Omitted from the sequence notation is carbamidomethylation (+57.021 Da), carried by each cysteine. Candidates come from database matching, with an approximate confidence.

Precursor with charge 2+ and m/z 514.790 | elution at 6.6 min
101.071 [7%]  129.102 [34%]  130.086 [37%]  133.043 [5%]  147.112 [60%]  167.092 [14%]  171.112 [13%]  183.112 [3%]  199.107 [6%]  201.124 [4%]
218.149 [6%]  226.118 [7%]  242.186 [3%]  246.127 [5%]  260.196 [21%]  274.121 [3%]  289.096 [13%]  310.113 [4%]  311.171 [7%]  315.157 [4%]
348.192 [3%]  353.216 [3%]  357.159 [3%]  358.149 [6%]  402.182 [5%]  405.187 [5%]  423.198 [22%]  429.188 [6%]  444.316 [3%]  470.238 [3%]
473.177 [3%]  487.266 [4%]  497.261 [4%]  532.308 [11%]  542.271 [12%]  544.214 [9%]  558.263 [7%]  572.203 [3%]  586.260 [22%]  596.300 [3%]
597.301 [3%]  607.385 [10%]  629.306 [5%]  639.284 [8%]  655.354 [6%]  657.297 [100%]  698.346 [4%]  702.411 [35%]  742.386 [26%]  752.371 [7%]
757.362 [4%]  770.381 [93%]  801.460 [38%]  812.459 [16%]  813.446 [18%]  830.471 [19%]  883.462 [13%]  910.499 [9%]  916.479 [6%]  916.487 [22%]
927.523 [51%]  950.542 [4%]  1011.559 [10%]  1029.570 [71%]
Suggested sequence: TPQGLSNLAK
Confidence in the match: secure, 99%
Modifications: none; Explained intensity: 34%; Backbone bonds with an ion: 7 of 9; Observed mass: 1027.565 Da
Ions assigned:
m/z 101.071: immonium Q
m/z 129.102: y1-H2O
m/z 130.086: y1-NH3
m/z 147.112: y1
m/z 171.112: a2
m/z 199.107: b2
m/z 201.124: y2-NH3
m/z 218.149: y2
m/z 532.308: y5
m/z 597.301: internal PQGLSN
m/z 698.346: b7
m/z 702.411: y7
m/z 812.459: y8-H2O
m/z 813.446: y8-NH3
m/z 830.471: y8
m/z 910.499: y9-NH3
m/z 927.523: y9

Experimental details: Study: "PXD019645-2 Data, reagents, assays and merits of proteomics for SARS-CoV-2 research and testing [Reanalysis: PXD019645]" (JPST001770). The proteins had been digested by trypsin. Measured on Orbitrap Fusion Lumos.